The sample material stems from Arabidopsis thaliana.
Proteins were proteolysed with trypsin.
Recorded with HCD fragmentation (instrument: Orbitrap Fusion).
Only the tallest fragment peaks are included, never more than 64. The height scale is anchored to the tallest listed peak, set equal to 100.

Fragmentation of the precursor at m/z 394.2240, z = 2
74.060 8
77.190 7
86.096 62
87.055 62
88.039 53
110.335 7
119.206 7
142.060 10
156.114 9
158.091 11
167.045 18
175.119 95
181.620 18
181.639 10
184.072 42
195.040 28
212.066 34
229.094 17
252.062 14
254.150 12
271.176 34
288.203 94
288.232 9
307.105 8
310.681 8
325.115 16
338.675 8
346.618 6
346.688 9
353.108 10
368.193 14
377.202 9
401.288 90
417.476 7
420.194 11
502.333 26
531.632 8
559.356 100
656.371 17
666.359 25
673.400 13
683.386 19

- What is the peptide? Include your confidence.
  NNGTIIR
Estimated confidence: 0.99

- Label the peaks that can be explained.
  y(1)+ = 175.119, y(2)+ = 288.203, y(3)+ = 401.288, y(4)+ = 502.333, y(5)+ = 559.356, y(6)+ = 673.400, b(2)+ = 229.094, y(1)-NH3+ = 158.091, y(2)-NH3+ = 271.176, y(6)-NH3+ = 656.371, b(2)-NH3+ = 212.066, a(1)+ = 87.055, imm(T) = 74.060, imm(L/I) = 86.096

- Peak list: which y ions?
  y1, y2, y3, y4, y5 and y6.